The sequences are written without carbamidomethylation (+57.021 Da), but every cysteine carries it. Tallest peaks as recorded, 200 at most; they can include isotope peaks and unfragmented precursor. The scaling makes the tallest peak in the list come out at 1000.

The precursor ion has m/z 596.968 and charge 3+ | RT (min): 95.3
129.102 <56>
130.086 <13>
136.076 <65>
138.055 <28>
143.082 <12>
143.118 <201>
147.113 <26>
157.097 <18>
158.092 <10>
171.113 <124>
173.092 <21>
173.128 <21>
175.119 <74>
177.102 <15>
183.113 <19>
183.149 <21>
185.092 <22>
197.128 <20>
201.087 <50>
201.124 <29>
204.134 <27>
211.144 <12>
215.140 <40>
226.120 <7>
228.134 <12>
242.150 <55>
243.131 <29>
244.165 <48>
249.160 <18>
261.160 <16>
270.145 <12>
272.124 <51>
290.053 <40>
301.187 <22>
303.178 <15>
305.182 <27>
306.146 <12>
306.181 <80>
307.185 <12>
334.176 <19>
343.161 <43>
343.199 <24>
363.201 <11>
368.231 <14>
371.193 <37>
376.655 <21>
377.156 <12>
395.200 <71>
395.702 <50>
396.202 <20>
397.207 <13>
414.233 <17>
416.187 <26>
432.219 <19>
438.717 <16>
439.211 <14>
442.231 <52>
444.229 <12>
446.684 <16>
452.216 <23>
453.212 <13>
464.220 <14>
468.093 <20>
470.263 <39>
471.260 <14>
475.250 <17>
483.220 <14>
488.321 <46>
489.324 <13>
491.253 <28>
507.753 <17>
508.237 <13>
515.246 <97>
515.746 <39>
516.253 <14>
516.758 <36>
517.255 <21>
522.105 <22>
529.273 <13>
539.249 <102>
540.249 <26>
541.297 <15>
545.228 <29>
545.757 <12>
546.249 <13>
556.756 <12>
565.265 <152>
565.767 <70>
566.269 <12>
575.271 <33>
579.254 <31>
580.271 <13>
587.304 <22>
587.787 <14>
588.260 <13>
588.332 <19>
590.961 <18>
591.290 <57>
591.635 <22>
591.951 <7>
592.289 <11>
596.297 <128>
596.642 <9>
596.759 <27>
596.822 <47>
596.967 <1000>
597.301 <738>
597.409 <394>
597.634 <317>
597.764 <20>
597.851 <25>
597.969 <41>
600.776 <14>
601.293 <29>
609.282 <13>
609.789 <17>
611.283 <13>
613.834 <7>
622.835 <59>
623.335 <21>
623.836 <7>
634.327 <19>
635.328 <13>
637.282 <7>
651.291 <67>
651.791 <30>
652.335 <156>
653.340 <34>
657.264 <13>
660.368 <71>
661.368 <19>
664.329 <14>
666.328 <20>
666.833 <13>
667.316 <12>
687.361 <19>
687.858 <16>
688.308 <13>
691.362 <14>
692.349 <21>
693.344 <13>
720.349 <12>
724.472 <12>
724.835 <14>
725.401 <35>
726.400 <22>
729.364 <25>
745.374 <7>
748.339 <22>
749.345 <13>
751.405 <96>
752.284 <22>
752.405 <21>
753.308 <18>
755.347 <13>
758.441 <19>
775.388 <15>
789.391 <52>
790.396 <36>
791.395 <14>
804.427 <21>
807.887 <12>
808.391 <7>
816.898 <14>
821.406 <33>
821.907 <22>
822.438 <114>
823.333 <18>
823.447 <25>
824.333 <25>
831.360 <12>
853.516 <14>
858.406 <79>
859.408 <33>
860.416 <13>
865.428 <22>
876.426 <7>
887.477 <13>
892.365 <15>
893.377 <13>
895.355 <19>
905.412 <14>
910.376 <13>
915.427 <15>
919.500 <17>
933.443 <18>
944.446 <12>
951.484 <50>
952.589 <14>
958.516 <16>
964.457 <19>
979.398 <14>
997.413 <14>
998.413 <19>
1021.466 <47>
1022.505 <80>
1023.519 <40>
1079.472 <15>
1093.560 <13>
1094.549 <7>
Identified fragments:
| m/z | ion |
|---|---|
| 158.092 | y1-NH3 |
| 175.119 | y1 |
| 416.187 | b4 |
| 488.321 | y4 |
| 489.324 | y4 iso1 |
| 507.753 | b9++ |
| 545.228 | b5 |
| 556.756 | b10-NH3++ |
| 565.265 | b10++ |
| 565.767 | b10++ iso1 |
| 566.269 | b10++ iso2 |
| 590.961 | prec-H2O+++ |
| 591.290 | prec-NH3+++ |
| 596.967 | prec+++ |
| 597.301 | prec+++ iso1 |
| 597.634 | prec+++ iso2 |
| 597.969 | prec+++ iso3 |
| 613.834 | y11-H2O++ |
| 622.835 | y11++ |
| 623.335 | y11++ iso1 |
| 623.836 | y11++ iso2 |
| 651.291 | b12++ |
| 651.791 | b12++ iso1 |
| 660.368 | y6 |
| 661.368 | y6 iso1 |
| 687.361 | y12++ |
| 687.858 | y12++ iso1 |
| 755.347 | b7-NH3 |
| 775.388 | y7 |
| 807.887 | b15++ |
| 808.391 | b15++ iso1 |
| 816.898 | y15++ |
Possible identities:
#1 RGSDEARLEN(deam)GDISLR (prob. 80%)

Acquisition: Sample details: organism: Synechococcus; treatment: cyanophage infection. Digestion of the proteins employed trypsin. Instrument = Q Exactive; fragmentation = HCD.